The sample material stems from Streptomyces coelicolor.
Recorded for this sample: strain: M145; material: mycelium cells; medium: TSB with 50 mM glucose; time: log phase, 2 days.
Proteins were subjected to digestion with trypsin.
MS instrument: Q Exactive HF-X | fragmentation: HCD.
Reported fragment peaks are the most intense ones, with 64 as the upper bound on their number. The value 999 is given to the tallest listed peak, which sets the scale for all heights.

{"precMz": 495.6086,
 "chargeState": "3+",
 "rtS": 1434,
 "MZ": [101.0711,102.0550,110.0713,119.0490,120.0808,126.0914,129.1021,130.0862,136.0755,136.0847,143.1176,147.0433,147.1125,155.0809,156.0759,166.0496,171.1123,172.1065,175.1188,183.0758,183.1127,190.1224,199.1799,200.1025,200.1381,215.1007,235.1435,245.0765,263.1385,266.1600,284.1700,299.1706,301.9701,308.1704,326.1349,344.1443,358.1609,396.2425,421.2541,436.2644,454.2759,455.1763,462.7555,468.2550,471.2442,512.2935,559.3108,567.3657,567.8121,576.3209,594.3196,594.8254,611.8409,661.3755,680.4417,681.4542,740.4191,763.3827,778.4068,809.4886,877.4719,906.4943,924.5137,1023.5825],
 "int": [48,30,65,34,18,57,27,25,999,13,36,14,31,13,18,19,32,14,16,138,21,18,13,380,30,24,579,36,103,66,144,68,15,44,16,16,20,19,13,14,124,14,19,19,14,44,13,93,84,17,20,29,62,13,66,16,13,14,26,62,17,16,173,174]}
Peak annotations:
imm Q 101.07
imm E 102.06
imm H 110.07
imm K(ac)-NH3 126.09
y1-H2O 129.10
y1-NH3 130.09
imm Y 136.08
imm K(ac) 143.12
y1 147.11
internal VA 171.11
internal AQ-CO 172.11
internal AQ 200.10
internal VD 215.10
a2 235.14
internal DE 245.08
b2 263.14
y2-H2O 266.16
y2 284.17
internal VAQ 299.17
internal K(ac)H 308.17
internal VDE-H2O 326.13
internal VDE 344.14
internal DEL 358.16
y6-H2O++ 396.24
internal LK(ac)H 421.25
y3-H2O 436.26
y3 454.28
y7++ 462.76
internal DELL 471.24
y8++ 512.29
y4 567.37
y9-NH3++ 567.81
y9++ 576.32
y10++ 611.84
y11++ 661.38
y5 680.44
y6 809.49
y7-H2O 906.49
y7 924.51
y8 1023.58
Match: YVAQVDELLK(ac)HK
ID confidence: high, 99%
Theoretical neutral mass: 1483.8035 Da
Mass error: +0.3 ppm
Share of listed intensity explained: 87%
Cleavages seen: 11 of 11
Protein match: Ribosome-recycling factor (frr, O86770)
Location: 167-178
Species: Streptomyces coelicolor
Neutral mass: 1483.804 Da
Stretches of unproven order: none